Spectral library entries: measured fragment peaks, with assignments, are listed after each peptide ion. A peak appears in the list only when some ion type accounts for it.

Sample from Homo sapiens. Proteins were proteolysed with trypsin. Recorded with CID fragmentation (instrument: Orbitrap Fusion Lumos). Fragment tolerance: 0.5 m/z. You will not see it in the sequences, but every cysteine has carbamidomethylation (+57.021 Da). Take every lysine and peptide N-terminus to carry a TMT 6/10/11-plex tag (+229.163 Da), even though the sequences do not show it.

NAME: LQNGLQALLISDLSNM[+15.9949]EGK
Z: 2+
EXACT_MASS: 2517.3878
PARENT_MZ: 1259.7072
|| ProductMz || Int. || Annotation ||
|| 755.3 || 26 || b5 ||
|| 883.4 || 49 || b6 ||
|| 884.4 || 21 || b6 iso1 ||
|| 910.4 || 19 || y6 ||
|| 954.5 || 50 || b7 ||
|| 955.4 || 31 || b7 iso1 ||
|| 1023.4 || 64 || y7 ||
|| 1067.5 || 98 || b8 ||
|| 1068.5 || 49 || b8 iso1 ||
|| 1138.5 || 23 || y8 ||
|| 1180.6 || 100 || b9 ||
|| 1181.6 || 55 || b9 iso1 ||
|| 1225.5 || 92 || y9 ||
|| 1226.6 || 51 || y9 iso1 ||
|| 1293.6 || 88 || b10 ||
|| 1294.6 || 73 || b10 iso1 ||
|| 1338.5 || 42 || y10 ||
|| 1339.6 || 28 || y10 iso1 ||
|| 1451.6 || 46 || y11 ||
|| 1452.6 || 32 || y11 iso1 ||
|| 1495.7 || 81 || b12 ||
|| 1496.7 || 73 || b12 iso1 ||
|| 1564.7 || 27 || y12 ||
|| 1565.6 || 21 || y12 iso1 ||
|| 1608.8 || 24 || b13 ||
|| 1609.7 || 21 || b13 iso1 ||
Probability: 0.99

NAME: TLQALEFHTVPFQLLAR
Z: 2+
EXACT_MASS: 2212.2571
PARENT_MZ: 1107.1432
|| ProductMz || Int. || Annotation ||
|| 444.3 || 11 || b2 ||
|| 572.3 || 21 || b3 ||
|| 573.2 || 5 || b3 iso1 ||
|| 643.3 || 23 || b4 ||
|| 756.4 || 25 || b5 ||
|| 757.3 || 7 || b5 iso1 ||
|| 844.4 || 100 || y7 ||
|| 845.4 || 38 || y7 iso1 ||
|| 885.4 || 56 || b6 ||
|| 886.4 || 20 || b6 iso1 ||
|| 942.1 || 8 || y16++ ||
|| 943.5 || 23 || y8 ||
|| 944.5 || 15 || y8 iso1 ||
|| 1004.6 || 6 || a7 ||
|| 1032.4 || 37 || b7 ||
|| 1033.4 || 15 || b7 iso1 ||
|| 1044.5 || 34 || y9 ||
|| 1045.4 || 18 || y9 iso1 ||
|| 1098.2 || 41 || precursor-H2O++ ||
|| 1169.5 || 18 || b8 ||
|| 1170.4 || 15 || b8 iso1 ||
|| 1181.5 || 43 || y10 ||
|| 1182.5 || 28 || y10 iso1 ||
|| 1252.5 || 9 || b9-H2O ||
|| 1270.5 || 20 || b9 ||
|| 1271.5 || 11 || b9 iso1 ||
|| 1328.6 || 35 || y11 ||
|| 1329.6 || 36 || y11 iso1 ||
|| 1351.6 || 33 || b10-H2O ||
|| 1352.6 || 25 || b10-H2O iso1 ||
|| 1369.6 || 30 || b10 ||
|| 1370.6 || 19 || b10 iso1 ||
|| 1457.6 || 24 || y12 ||
|| 1458.6 || 25 || y12 iso1 ||
|| 1570.7 || 15 || y13 ||
|| 1571.7 || 15 || y13 iso1 ||
|| 1641.7 || 14 || y14 ||
|| 1642.7 || 17 || y14 iso1 ||
|| 1769.7 || 6 || y15 ||
|| 1882.9 || 6 || y16 ||
|| 1883.9 || 6 || y16 iso1 ||
Probability: 0.99

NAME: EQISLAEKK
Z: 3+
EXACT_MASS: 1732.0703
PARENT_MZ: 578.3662
|| ProductMz || Int. || Annotation ||
|| 331.2 || 21 || a1 ||
|| 359.1 || 32 || b1 ||
|| 367.2 || 100 || y2++ ||
|| 376.2 || 52 || y1 ||
|| 467.2 || 76 || y4++ ||
|| 487.1 || 48 || b2 ||
|| 488.2 || 15 || b2 iso1 ||
|| 567.3 || 99 || y6++ ||
|| 600.1 || 31 || b3 ||
|| 623.9 || 87 || y7++ ||
|| 679.1 || 63 || y8-H2O++ or b8++ ||
|| 688.3 || 81 || y8++ ||
|| 733.3 || 19 || y2 ||
|| 782.3 || 14 || b5-H2O ||
|| 800.3 || 18 || b5 ||
|| 862.5 || 13 || y3 ||
|| 871.3 || 29 || b6 ||
|| 872.3 || 17 || b6 iso1 ||
|| 933.4 || 18 || y4 ||
|| 1000.4 || 45 || b7 ||
|| 1001.4 || 15 || b7 iso1 ||
|| 1133.5 || 21 || y6 ||
Probability: 0.99

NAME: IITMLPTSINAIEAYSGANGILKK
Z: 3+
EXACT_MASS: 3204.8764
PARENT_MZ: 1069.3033
|| ProductMz || Int. || Annotation ||
|| 343.2 || 6 || b1 ||
|| 376.2 || 5 || y1 ||
|| 456.3 || 10 || b2 ||
|| 539.3 || 5 || b3-H2O ||
|| 557.3 || 13 || b3 ||
|| 630.0 || 6 || y8++ ||
|| 670.4 || 8 || b4-H2O ||
|| 673.4 || 6 || y9++ ||
|| 688.4 || 29 || b4 ||
|| 689.3 || 7 || b4 iso1 ||
|| 692.8 || 25 || b11++ ||
|| 733.5 || 9 || y2 ||
|| 749.6 || 4 || b12++ ||
|| 754.9 || 6 || y10++ ||
|| 773.4 || 4 || a5 ||
|| 790.6 || 11 || y11++ ||
|| 801.4 || 66 || b5 ||
|| 802.4 || 25 || b5 iso1 ||
|| 846.5 || 14 || y3 ||
|| 847.5 || 4 || y3 iso1 ||
|| 855.1 || 6 || y12++ ||
|| 911.7 || 6 || y13++ ||
|| 999.6 || 5 || b7 ||
|| 1004.2 || 7 || y15++ ||
|| 1016.6 || 11 || y5 ||
|| 1017.7 || 7 || y5 iso1 ||
|| 1104.2 || 5 || y17++ ||
|| 1130.7 || 11 || y6 ||
|| 1131.7 || 4 || y6 iso1 ||
|| 1181.6 || 7 || b9-H2O ||
|| 1201.7 || 5 || y7 ||
|| 1203.3 || 100 || y19++ ||
|| 1258.6 || 14 || y8 ||
|| 1259.8 || 31 || y20++ ||
|| 1325.4 || 11 || y21++ ||
|| 1345.7 || 21 || y9 ||
|| 1346.7 || 10 || y9 iso1 ||
|| 1375.9 || 25 || y22++ ||
|| 1384.6 || 6 || b11 ||
|| 1415.9 || 17 || b23++ ||
|| 1432.4 || 30 || y23++ ||
|| 1508.8 || 11 || y10 ||
|| 1509.8 || 7 || y10 iso1 ||
|| 1579.8 || 9 || y11 ||
|| 1580.8 || 5 || y11 iso1 ||
|| 1626.8 || 5 || b13 ||
|| 1708.8 || 9 || y12 ||
|| 1709.8 || 6 || y12 iso1 ||
Probability: 0.99

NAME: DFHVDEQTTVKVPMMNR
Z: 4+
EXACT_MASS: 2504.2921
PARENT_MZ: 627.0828
|| ProductMz || Int. || Annotation ||
|| 315.2 || 27 || b3++ ||
|| 345.1 || 28 || b1 ||
|| 364.6 || 20 || b4++ ||
|| 422.2 || 43 || b5++ ||
|| 486.7 || 32 || b6++ ||
|| 492.2 || 24 || b2 ||
|| 512.2 || 39 || y11+++ ||
|| 550.8 || 55 || b7++ ||
|| 587.0 || 65 || b11+++ ||
|| 601.2 || 23 || b8++ or a3 ||
|| 648.2 || 42 || y5 ||
|| 649.1 || 12 || y5 iso1 ||
|| 651.9 || 8 || b9++ ||
|| 653.0 || 48 || y9++ ||
|| 703.4 || 76 || y10++ ||
|| 721.1 || 38 || y16+++ ||
|| 767.2 || 28 || y11++ ||
|| 831.9 || 44 || y12++ ||
|| 889.5 || 100 || y13++ ||
|| 929.4 || 10 || b12++ ||
|| 939.0 || 20 || y14++ ||
Probability: 0.99